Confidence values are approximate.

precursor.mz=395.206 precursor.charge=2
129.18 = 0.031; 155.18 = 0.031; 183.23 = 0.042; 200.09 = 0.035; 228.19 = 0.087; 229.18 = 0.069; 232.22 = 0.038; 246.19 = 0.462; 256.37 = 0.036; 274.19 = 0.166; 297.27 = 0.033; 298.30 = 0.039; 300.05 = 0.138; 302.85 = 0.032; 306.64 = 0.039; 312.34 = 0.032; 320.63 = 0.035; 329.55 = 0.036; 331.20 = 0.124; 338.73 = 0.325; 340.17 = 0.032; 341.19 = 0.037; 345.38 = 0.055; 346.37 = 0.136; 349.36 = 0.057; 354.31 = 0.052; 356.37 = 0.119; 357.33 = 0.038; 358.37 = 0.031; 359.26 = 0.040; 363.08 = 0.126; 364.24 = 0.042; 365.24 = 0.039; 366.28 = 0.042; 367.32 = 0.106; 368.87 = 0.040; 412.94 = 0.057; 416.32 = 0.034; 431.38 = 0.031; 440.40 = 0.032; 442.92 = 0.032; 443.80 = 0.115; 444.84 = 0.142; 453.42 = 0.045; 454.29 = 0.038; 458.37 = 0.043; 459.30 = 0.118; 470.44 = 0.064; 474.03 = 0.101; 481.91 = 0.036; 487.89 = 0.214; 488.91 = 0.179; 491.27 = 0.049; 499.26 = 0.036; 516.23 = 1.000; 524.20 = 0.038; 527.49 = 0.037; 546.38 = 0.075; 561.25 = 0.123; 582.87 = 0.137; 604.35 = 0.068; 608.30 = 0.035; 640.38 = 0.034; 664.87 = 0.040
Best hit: C[Carbamidomethyl]LGLNGR
Confidence in the match: 85%
Chemical formula: C31H56N12O10S; Share of listed intensity explained: 35%; Bonds covered: 4 of 6; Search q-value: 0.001; Stretches of unproven order: C1-L2, G6-R7
Explained peaks:
y2 232.22
a2 246.19
b2 274.19
b3 331.20
y3 346.37
y4 459.30
y5 516.23

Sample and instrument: Derived from Drosophila melanogaster. The study asks how the EGFR pathway regulates Hedgehog signalling and cytoneme behaviour in Drosophila epithelia, with a focus on the Hh co-receptor Ihog. To find Ihog-binding proteins, larvae expressing Ihog-RFP or RFP alone were lysed, the tagged proteins were pulled down with RFP-Trap beads, and the co-precipitated proteins were identified by LC-MS/MS. Conditions of this sample: material: whole larvae; genotype: act-Gal4, Gal80ts > UAS-Ihog-RFP; treatment: RFP-Trap pull-down of Ihog-RFP; time: 18 h transgene expression; extract: RFP-Trap immunoprecipitate. Peptides were produced with trypsin as the protease. Mass spectrometer LTQ Orbitrap Velos, fragmentation CID. Low-resolution MS/MS; allow 0.5 m/z on fragment masses.